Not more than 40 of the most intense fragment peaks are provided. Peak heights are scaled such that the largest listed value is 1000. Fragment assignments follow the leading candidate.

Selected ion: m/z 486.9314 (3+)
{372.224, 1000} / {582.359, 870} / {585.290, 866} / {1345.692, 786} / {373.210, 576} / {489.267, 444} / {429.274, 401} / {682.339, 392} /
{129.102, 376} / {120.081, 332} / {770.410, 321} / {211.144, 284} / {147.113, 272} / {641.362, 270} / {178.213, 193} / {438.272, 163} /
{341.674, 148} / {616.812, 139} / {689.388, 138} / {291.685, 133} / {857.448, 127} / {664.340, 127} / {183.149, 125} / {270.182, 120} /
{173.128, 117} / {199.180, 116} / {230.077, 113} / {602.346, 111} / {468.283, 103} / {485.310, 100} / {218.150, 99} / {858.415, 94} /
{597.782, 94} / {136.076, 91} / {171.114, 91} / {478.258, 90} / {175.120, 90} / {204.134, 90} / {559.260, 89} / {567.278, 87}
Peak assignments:
m/z 147.113: y1
m/z 489.267: y4
m/z 602.346: y5
m/z 689.388: y6
m/z 616.812: y10^2
m/z 1345.692: y11
m/z 641.362: b5
m/z 770.410: b6
m/z 857.448: b7
m/z 129.102: y1-H2O
m/z 664.340: y11-H2O^2
m/z 199.180: a2
Candidate: LLREEESLDNIK (confidence 99%)
PTMs: none; Theoretical neutral mass: 1457.7726 Da; Bond coverage: 7 of 11; Precursor neutral mass: 1457.772 Da; Order not fixed by the main ion series: R3-E5, D9-I11

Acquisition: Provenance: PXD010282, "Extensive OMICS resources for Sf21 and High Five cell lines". Species in the dataset: Spodoptera frugiperda and Trichoplusia ni. Sample conditions: strain: High Five; material: cells; extract: tryptic peptides, high pH reversed-phase prefractionated; method: MaxQuant Andromeda peak list, HCD FTMS. The proteins had been digested by trypsin. Fragment peaks have been charge-reduced to 1+ wherever their charge could be determined.